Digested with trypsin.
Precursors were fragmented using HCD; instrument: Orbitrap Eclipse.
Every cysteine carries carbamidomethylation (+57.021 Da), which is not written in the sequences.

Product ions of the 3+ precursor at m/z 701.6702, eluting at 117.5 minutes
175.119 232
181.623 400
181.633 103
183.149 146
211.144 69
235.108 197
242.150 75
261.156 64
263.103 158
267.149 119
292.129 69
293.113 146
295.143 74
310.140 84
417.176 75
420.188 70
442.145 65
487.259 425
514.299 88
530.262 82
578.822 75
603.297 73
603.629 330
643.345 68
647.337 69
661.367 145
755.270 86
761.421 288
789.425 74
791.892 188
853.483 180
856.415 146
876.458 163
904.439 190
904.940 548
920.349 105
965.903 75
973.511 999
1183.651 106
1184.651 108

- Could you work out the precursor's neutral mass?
  Take the m/z, subtract 1.00728, multiply what remains by 3, and you get 2101.989 Da.

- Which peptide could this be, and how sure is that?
  DFYESMFPIPSQFELPR, probability 99%

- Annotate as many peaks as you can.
    175.119 y1
  183.149 internal PI-CO
  211.144 internal PI
  235.108 a2
  263.103 b2
  293.113 internal YE
  487.259 y8²⁺
  514.299 y4
  661.367 y5
  755.270 b6-H2O
  789.425 y6
  876.458 y7
  920.349 b7
  973.511 y8
  1183.651 y10
  1184.651 y10 isotope

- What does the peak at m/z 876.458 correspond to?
  At m/z 876.458: y7, corresponding to the last 7 residues (SQFELPR), charge 1+.

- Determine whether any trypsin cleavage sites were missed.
  The peptide contains none.